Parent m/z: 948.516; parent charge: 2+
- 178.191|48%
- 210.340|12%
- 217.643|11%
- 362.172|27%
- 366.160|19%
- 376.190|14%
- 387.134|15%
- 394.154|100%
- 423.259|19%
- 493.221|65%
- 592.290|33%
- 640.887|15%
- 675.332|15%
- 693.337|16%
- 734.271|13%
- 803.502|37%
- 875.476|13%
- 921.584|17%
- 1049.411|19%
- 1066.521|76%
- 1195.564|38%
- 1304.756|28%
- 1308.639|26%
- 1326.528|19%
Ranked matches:
#1 C(pyrocam)LHVVTEAVTPLGIYLK, 40%
Observed mass: 1895.017 Da
Annotated peaks: 423.259: y(3)+, 803.502: y(7)+, 1304.756: y(12)+, 394.154: b(3)+, 493.221: b(4)+, 592.290: b(5)+, 693.337: b(6)+, 675.332: b(6)-H2O+, 366.160: a(3)+

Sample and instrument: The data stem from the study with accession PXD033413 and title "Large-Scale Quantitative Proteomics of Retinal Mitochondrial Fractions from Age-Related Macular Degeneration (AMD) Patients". Biological source: Homo sapiens. Conditions of this sample: material: retinal pigment epithelium, organelle-enriched fraction; clinical group: no AMD (Minnesota Grading System stage 1). The proteins were cleaved with trypsin. The peptides were measured on Orbitrap Fusion Lumos.